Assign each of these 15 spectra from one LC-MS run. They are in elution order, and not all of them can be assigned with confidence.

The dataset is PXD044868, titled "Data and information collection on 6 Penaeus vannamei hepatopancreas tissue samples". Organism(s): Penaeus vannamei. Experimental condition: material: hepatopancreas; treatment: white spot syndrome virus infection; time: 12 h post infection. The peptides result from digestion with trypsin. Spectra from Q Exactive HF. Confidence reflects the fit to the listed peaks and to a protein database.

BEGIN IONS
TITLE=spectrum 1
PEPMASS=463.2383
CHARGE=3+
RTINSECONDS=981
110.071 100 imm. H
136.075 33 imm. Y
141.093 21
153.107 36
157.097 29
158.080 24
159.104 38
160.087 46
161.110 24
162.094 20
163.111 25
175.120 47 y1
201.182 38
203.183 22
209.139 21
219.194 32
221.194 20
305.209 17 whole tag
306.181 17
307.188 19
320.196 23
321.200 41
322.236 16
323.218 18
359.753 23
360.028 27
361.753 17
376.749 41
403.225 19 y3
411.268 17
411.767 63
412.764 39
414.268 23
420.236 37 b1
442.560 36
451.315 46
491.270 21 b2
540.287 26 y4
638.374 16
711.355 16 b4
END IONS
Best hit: [+304.2054]-DAYGHHLDR, 99%
PTMs: an iTRAQ 8-plex tag on the N-terminus; Chemical formula: C53[13C]7H90N19[15N]O18; Bonds covered: 6 of 8; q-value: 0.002; Peptide ends: one end was not made by the enzyme

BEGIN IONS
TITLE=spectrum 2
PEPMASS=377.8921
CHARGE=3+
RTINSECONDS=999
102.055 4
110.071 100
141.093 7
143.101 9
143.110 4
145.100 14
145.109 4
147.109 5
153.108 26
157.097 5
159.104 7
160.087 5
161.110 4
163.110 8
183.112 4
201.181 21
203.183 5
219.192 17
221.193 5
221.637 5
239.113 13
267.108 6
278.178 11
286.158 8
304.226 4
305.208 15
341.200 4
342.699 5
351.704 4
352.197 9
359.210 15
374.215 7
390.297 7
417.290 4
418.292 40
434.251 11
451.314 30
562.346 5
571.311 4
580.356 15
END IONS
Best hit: unidentified

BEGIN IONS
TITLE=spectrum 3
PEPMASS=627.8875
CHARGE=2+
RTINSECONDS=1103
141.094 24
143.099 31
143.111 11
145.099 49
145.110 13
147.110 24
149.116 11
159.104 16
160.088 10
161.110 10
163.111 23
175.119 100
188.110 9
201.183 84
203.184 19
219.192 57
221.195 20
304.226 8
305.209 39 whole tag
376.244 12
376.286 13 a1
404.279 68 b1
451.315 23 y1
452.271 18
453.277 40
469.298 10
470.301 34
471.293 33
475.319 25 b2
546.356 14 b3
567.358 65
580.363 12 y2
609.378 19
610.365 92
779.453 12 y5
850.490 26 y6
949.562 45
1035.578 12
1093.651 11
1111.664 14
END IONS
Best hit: [+304.2054]-VAAAGEK[+304.2054] isolated at M+1, 95%
PTMs: an iTRAQ 8-plex tag on the N-terminus and an iTRAQ 8-plex tag on K7; Chemical formula: C41[13C]14H96N14[15N]2O16; Bonds covered: 5 of 6; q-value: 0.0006; Source protein: imidazolonepropionase (C7M84_011001, A0A3R7PLV0)

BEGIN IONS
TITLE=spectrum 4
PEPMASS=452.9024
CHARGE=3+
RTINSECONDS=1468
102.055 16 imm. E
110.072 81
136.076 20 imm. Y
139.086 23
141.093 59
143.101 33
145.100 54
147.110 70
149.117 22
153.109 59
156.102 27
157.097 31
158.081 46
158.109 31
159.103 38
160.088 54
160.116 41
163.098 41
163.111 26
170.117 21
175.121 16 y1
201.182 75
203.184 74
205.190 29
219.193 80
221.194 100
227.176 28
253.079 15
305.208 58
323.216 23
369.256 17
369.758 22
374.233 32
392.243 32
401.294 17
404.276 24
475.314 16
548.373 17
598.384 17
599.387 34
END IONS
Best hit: [+304.2054]-GSERGGGYGGR, 25%; [+304.2054]-SVEMHHEAL, 10%; other, 65%
More than one peptide fits the precursor and some of the fragments.

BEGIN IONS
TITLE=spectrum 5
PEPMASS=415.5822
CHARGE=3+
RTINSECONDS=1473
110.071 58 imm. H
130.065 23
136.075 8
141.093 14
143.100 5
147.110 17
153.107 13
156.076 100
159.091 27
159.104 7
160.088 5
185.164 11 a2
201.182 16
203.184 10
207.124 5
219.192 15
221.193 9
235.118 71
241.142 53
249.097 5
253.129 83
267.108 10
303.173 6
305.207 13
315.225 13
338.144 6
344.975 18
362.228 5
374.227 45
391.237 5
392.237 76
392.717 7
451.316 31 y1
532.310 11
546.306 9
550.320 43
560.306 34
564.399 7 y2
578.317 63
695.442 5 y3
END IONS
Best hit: LVEHAMIK[+304.2054], 45%; other, 55%

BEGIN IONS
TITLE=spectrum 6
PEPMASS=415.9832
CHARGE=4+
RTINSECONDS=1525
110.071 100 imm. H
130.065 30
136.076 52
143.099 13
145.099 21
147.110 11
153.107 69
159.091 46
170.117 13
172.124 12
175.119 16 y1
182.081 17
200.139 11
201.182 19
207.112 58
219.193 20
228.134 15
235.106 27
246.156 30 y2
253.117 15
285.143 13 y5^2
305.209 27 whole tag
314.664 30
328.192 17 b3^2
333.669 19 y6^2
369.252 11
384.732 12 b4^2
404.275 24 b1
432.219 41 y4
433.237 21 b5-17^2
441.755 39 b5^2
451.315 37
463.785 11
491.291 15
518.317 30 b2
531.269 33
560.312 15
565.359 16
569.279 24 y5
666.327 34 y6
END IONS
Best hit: [+304.2054]-VNHLNLPHGEAR, 99%
PTMs: an iTRAQ 8-plex tag on the N-terminus; Chemical formula: C65[13C]7H117N24[15N]O20; Bonds covered: 10 of 11; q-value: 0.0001; Peptide ends: one end was not made by the enzyme

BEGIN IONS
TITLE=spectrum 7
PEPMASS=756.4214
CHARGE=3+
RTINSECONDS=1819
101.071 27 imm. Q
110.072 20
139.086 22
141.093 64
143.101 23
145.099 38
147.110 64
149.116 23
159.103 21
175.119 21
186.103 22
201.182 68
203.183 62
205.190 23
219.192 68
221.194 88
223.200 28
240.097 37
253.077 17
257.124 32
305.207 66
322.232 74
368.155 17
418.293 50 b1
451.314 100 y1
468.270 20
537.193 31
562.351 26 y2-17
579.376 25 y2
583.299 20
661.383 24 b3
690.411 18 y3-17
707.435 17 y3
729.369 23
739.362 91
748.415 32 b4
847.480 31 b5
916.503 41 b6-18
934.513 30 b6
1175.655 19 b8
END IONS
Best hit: [+304.2054]-LNESVSLQQQQQQK[+304.2054] isolated at M+1, 55%; [+304.2054]-LNESVSLQQ[+0.9840]QQQQK[+304.2054], 15%; [+304.2054]-LNESVSLQQQQ[+0.9840]QQK[+304.2054], 15%; [+304.2054]-LNESVSLQQQ[+0.9840]QQQK[+304.2054], 10%
The 1 Da shift has two readings: isotope or deamidation.
Source protein: Protein lava lamp (C7M84_006268, A0A423TFB8)

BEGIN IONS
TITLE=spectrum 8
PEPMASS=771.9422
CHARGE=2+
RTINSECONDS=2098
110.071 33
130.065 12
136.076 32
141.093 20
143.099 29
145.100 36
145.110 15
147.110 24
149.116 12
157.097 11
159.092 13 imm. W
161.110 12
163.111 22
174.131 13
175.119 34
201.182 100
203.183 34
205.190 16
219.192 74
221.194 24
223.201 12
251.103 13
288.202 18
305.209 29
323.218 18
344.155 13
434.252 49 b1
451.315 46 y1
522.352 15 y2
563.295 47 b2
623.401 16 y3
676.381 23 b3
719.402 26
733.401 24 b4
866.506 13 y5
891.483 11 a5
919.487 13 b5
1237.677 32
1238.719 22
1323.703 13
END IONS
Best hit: [+304.2054]-EELGWTAK[+304.2054] isolated at M+1, 99%
PTMs: an iTRAQ 8-plex tag on the N-terminus and an iTRAQ 8-plex tag on K8; Chemical formula: C56[13C]14H112N16[15N]2O20; Bonds covered: 7 of 7; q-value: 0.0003; Source protein: UDP-glucose 4-epimerase (C7M84_014455, A0A423STC5)

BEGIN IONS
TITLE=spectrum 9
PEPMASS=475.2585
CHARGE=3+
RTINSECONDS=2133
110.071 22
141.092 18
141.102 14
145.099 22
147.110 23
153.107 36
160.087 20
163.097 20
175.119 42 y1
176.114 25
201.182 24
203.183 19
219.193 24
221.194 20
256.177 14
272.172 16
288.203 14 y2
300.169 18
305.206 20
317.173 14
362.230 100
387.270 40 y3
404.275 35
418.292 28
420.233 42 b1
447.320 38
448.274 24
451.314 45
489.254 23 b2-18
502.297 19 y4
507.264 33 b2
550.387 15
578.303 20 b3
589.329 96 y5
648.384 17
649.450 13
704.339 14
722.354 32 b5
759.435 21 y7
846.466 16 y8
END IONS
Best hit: [+304.2054]-DSASGISDVLR, 99%
PTMs: an iTRAQ 8-plex tag on the N-terminus; Chemical formula: C52[13C]7H102N17[15N]O22; Bonds covered: 10 of 10; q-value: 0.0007; Peptide ends: one end was not made by the enzyme

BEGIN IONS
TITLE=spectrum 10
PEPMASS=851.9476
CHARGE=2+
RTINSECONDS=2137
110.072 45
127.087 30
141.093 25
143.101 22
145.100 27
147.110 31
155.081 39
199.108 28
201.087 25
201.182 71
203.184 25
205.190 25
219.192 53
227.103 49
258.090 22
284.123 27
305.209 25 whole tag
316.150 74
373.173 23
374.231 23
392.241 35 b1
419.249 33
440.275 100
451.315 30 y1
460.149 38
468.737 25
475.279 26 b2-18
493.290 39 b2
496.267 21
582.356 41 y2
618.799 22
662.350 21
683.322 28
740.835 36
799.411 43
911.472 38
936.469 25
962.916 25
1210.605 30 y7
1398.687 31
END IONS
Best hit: [+304.2054]-STPWTEDMK[+304.2054], 70%; other, 30%

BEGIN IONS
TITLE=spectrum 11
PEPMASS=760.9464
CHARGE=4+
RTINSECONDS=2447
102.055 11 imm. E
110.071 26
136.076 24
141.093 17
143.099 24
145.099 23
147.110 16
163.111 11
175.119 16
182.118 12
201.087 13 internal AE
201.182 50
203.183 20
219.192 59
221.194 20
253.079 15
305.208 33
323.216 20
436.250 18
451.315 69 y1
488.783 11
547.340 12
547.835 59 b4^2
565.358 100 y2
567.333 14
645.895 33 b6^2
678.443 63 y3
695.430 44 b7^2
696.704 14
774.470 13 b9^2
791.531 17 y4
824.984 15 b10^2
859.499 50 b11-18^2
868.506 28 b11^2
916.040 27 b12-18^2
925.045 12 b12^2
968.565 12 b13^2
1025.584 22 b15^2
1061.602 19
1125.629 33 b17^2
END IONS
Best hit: [+304.2054]-EEVK[+304.2054]PVVGTTSISGGAELLNK[+304.2054], 99%
PTMs: an iTRAQ 8-plex tag on the N-terminus, an iTRAQ 8-plex tag on K4 and an iTRAQ 8-plex tag on K21; Chemical formula: C113[13C]21H230N33[15N]3O42; Bonds covered: 13 of 20; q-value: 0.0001; Source protein: Putative glutamyl-tRNA synthetase, cytoplasmic (C7M84_020511, A0A3R7P5C3); Peptide ends: one end was not made by the enzyme

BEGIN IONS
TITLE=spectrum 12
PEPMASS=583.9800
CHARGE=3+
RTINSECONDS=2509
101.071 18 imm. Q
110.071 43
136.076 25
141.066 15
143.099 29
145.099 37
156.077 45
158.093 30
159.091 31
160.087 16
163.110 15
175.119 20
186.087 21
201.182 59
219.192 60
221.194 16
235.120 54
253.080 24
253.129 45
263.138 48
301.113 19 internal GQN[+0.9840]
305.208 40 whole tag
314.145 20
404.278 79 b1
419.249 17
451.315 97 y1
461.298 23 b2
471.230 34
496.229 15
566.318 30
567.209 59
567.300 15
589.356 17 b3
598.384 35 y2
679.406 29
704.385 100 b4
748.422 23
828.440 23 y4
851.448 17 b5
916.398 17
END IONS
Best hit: [+304.2054]-VGQN[+0.9840]FADDFK[+304.2054], 99%
PTMs: an iTRAQ 8-plex tag on the N-terminus, deamidation on N4 and an iTRAQ 8-plex tag on K10; Chemical formula: C65[13C]14H120N18[15N]2O24; Bonds covered: 8 of 9; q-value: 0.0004; Source protein: Protein disulfide-isomerase (C7M84_004883, A0A423TJ95)

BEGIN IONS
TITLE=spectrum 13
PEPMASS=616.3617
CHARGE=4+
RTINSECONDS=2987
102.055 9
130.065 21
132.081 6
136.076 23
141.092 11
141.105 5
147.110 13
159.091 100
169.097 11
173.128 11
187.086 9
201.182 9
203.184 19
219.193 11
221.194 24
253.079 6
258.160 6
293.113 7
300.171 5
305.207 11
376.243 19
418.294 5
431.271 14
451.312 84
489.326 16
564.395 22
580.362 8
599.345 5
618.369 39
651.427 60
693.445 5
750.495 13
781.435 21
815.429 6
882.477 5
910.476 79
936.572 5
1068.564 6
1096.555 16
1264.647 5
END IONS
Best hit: no peptide assigned

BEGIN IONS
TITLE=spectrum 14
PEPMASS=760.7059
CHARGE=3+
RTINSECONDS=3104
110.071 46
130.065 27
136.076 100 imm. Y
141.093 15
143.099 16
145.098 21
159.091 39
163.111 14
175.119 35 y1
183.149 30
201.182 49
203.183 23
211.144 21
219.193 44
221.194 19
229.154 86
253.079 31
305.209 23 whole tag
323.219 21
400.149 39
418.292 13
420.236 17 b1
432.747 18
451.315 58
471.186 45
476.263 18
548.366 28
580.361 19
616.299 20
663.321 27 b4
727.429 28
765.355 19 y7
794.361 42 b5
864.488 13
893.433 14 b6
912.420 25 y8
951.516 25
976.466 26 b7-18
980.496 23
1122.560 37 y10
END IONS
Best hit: [+304.2054]-DEGGMVTYPLFSGESMVR isolated at M+1, 90%
PTMs: an iTRAQ 8-plex tag on the N-terminus; Chemical formula: C92[13C]7H155N24[15N]O32S2; Bonds covered: 8 of 17; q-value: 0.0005; Source protein: JHE-like carboxylesterase 1 (C7M84_006598, A0A423TEN8)

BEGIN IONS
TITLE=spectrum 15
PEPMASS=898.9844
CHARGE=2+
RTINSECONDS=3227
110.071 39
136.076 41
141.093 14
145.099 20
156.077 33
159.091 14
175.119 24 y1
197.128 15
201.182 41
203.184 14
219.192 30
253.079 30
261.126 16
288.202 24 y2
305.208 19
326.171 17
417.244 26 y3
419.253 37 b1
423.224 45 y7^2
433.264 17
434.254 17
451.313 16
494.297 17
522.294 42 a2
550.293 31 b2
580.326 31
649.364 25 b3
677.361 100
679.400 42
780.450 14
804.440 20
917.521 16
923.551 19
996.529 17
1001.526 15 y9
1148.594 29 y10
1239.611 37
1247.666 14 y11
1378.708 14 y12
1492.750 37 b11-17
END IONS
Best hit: [+304.2054]-NMVFGVALEDELR, 99%
PTMs: an iTRAQ 8-plex tag on the N-terminus; Chemical formula: C72[13C]7H129N20[15N]O24S; Bonds covered: 8 of 12; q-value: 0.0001; Source protein: Putative beta-tubulin (C7M84_019241, A0A423SFE4); Peptide ends: one end was not made by the enzyme